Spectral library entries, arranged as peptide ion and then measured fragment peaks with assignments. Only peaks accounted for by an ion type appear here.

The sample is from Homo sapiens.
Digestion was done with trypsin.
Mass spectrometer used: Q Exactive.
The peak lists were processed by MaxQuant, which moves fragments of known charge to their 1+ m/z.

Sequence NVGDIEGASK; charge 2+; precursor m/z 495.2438
1) 102.055 6 imm E
2) 129.103 28 y1-H2O+
3) 130.087 7 y1-NH3+
4) 147.113 12 y1+
5) 186.124 100 a2+
6) 214.119 13 b2+
7) 216.135 5 y2-H2O+
8) 234.145 12 y2+
9) 362.204 18 y4+
10) 473.239 5 y5-H2O+
11) 491.248 8 y5+
12) 604.332 11 y6+
13) 719.365 4 y7+
14) 776.378 41 y8+
Confidence in the match: fairly high

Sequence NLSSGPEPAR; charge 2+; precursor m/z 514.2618
1) 102.055 18 imm E
2) 112.087 7 imm R-NH3
3) 158.092 11 y1-NH3+
4) 175.119 52 y1+
5) 200.140 100 a2+
6) 211.107 10 b2-NH3+
7) 228.134 39 b2+
8) 297.156 7 b3-H2O+
9) 326.183 10 y3-NH3+
10) 343.209 30 y3+
11) 569.304 27 y5+
12) 626.325 23 y6+
13) 713.359 38 y7+
14) 800.390 91 y8+
Confidence in the match: high

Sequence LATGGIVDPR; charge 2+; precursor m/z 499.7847
1) 157.134 14 a2+
2) 158.092 4 y1-NH3+
3) 175.119 23 y1+
4) 185.129 11 b2+
5) 216.098 5 int. TGG
6) 228.135 3 int. GGI
7) 255.145 4 y2-NH3+
8) 272.172 100 y2+
9) 329.181 3 int. TGGI
10) 382.210 3 b5-H2O+
11) 656.372 2 y6+
12) 713.398 4 y7+
13) 814.441 5 y8+
Confidence in the match: high

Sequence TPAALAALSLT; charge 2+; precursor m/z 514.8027
1) 102.056 94 y1-H2O+
2) 120.066 100 y1+
3) 171.113 55 a2+
4) 199.108 36 b2+
5) 215.140 61 y2-H2O+
6) 270.146 23 b3+
7) 302.172 32 y3-H2O+
8) 341.182 27 b4+
9) 454.271 29 b5+
10) 507.294 38 b6-H2O+
11) 525.305 47 b6+
12) 578.332 45 b7-H2O+
13) 596.341 60 b7+
Confidence in the match: high